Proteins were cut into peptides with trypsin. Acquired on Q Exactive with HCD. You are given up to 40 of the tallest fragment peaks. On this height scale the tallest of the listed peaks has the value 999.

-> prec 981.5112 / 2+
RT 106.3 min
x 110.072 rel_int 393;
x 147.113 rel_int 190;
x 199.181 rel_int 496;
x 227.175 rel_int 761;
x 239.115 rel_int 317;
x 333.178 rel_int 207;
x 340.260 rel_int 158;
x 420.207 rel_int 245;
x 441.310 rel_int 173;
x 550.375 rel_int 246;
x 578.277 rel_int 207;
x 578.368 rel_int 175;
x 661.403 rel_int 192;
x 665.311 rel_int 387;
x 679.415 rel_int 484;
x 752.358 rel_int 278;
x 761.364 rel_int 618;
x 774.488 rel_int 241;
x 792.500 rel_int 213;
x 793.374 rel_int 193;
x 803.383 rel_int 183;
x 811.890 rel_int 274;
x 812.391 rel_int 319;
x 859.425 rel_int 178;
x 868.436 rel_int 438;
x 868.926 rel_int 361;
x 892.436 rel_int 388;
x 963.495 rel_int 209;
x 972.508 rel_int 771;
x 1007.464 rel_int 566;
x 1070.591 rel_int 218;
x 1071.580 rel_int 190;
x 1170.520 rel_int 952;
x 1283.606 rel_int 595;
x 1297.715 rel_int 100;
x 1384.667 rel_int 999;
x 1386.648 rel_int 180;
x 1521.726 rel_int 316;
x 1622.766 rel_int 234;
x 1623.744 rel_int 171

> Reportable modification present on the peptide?
No, nothing to report.

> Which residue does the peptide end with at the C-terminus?
Lysine, symbol K.

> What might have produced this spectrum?
IILTHTLYDVQSGTSGEK
Certainty: high

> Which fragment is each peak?
ion	m/z
y1 +K	147.113
y3 +GE	333.178
y4 +S	420.207
y6 +GT	578.277
y7 +S	665.311
y8 +Q	793.374
y9 +V	892.436
y10 +D	1007.464
y11 +Y	1170.520
y12 +L	1283.606
y13 +T	1384.667
y14 +H	1521.726
y14^2	761.364
y15 +T	1622.766
y15^2	811.890
y16^2 +L	868.436
b2 +II	227.175
b3 +L	340.260
b4 +T	441.310
b5 +H	578.368
b6 +T	679.415
b7 +L	792.500
b9 +YD	1070.591
b11 +VQ	1297.715
y14-H2O^2	752.358
y15-NH3^2	803.383
y16-H2O^2	859.425
b6-H2O	661.403
b7-H2O	774.488
a2	199.181
a5	550.375
prec-H2O^2	972.508
TH internal	239.115
immonium H	110.072
y15^2 13C	812.391

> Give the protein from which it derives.
Kinesin family member 13B (KIF13B, A0A8V0YGI0, Gallus gallus), residues 229 to 246.

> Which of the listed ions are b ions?
b2, b3, b4, b5, b6, b7, b9 and b11.

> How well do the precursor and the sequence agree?
Computed m/z 981.5126, giving -1.4 ppm error.